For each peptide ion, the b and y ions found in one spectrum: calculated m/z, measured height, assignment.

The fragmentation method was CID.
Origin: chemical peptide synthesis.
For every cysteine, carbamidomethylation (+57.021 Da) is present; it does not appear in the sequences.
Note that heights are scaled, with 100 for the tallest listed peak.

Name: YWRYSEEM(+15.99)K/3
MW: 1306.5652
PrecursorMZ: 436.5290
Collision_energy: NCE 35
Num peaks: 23
147.113 1 y(1)
212.099 1 y(3)(2+)
253.629 1 b(3)(2+)
294.148 7 y(2)
320.136 1 y(5)(2+)
335.161 2 b(4)(2+)
350.150 10 b(2)
378.677 7 b(5)(2+)
423.191 4 y(3)
443.198 1 b(6)(2+)
479.719 68 y(7)(2+)
506.251 2 b(3)
507.719 6 b(7)(2+)
552.233 7 y(4)
572.758 100 y(8)(2+)
581.237 3 b(8)(2+)
639.265 4 y(5)
669.314 1 b(4)
756.346 1 b(5)
802.329 1 y(6)
885.389 1 b(6)
958.430 1 y(7)
1014.432 1 b(7)

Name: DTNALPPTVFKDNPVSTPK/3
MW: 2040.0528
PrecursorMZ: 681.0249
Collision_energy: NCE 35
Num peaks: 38
216.626 1 y(4)(2+)
217.082 1 b(2)
244.166 1 y(2)
266.160 1 y(5)(2+)
331.125 2 b(3)
345.213 1 y(3)
371.708 1 y(7)(2+)
402.162 10 b(4)
429.222 1 y(8)(2+)
432.245 1 y(4)
493.269 1 y(9)(2+)
515.246 17 b(5)
531.314 1 y(5)
566.803 1 y(10)(2+)
612.299 1 b(6)
616.338 1 y(11)(2+)
628.366 1 y(6)
650.333 1 b(12)(2+)
666.862 1 y(12)(2+)
707.354 1 b(13)(2+)
709.352 1 b(7)
715.388 1 y(13)(2+)
742.409 1 y(7)
755.880 1 b(14)(2+)
763.914 100 y(14)(2+)
805.415 1 b(15)(2+)
810.399 1 b(8)
820.456 40 y(15)(2+)
855.975 11 y(16)(2+)
857.436 3 y(8)
899.455 1 b(17)(2+)
912.996 17 y(17)(2+)
963.520 1 y(18)(2+)
985.531 1 y(9)
1056.536 1 b(10)
1132.600 1 y(10)
1231.668 1 y(11)
1710.943 1 y(16)

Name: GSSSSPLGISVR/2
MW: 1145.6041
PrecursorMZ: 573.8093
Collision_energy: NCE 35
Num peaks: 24
175.119 2 y(1)
232.093 1 b(3)
274.187 4 y(2)
319.125 2 b(4)
361.219 62 y(3)
371.235 9 y(7)(2+)
406.157 22 b(5)
414.751 3 y(8)(2+)
458.267 2 y(9)(2+)
474.303 6 y(4)
501.783 14 y(10)(2+)
503.210 1 b(6)
531.325 17 y(5)
545.299 1 y(11)(2+)
616.294 6 b(7)
644.409 3 y(6)
673.315 2 b(8)
741.462 100 y(7)
786.399 30 b(9)
828.494 21 y(8)
873.431 2 b(10)
915.526 8 y(9)
972.500 2 b(11)
1002.558 2 y(10)